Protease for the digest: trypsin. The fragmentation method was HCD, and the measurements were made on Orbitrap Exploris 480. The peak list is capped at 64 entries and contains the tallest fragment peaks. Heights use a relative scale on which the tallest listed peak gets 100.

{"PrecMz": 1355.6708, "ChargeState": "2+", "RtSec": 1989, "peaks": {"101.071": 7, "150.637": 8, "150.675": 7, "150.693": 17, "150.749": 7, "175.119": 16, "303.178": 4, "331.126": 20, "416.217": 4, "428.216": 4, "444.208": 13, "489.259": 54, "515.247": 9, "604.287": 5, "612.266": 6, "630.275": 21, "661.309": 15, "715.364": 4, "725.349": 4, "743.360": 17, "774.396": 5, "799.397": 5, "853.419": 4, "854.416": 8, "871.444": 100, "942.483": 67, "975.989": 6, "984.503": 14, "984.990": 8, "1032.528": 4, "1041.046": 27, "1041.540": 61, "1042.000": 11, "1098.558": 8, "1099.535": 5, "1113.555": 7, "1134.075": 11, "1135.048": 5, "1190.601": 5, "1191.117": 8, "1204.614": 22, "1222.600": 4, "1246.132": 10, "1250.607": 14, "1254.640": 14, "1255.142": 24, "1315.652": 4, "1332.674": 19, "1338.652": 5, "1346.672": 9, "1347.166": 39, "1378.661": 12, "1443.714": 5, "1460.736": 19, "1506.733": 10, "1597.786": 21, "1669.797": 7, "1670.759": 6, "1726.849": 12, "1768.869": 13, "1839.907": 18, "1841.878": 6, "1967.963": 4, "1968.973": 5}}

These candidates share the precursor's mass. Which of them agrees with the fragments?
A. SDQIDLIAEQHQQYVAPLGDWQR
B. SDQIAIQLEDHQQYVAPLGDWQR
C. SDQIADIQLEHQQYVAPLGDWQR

C
The b and y ions that match come to 26 for A, 30 for B and 34 for C.

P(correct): 99%
Fragment matches: 175.119 y1+ | 303.178 y2+ | 489.259 y3+ | 604.287 y4+ | 661.309 y5+ | 774.396 y6+ | 871.444 y7+ | 942.483 y8+ | 1041.540 y9+ | 1204.614 y10+ | 1332.674 y11+ | 1460.736 y12+ | 1597.786 y13+ | 799.397 y13++ | 1726.849 y14+ | 1967.963 y16+ | 1041.046 y17++ | 1098.558 y18++ | 1134.075 y19++ | 1190.601 y20++ | 1254.640 y21++ | 331.126 b3+ | 444.208 b4+ | 515.247 b5+ | 630.275 b6+ | 743.360 b7+ | 984.503 b9+ | 1113.555 b10+ | 1250.607 b11+ | 1378.661 b12+ | 1506.733 b13+ | 1669.797 b14+ | 1768.869 b15+ | 1839.907 b16+ | 854.416 y7-NH3+ | 1315.652 y11-NH3+ | 1443.714 y12-NH3+ | 975.989 y16-NH3++ | 1032.528 y17-NH3++ | 1246.132 y21-NH3++ | 612.266 b6-H2O+ | 725.349 b7-H2O+ | 853.419 b8-H2O+ | 416.217 a4+ | 715.364 a7+ | 1346.672 prec-H2O++ | 1347.166 prec-NH3++ | 428.216 internal-DQIA | 101.071 Q immonium | 1255.142 y21++ isotope | 1968.973 y16+ isotope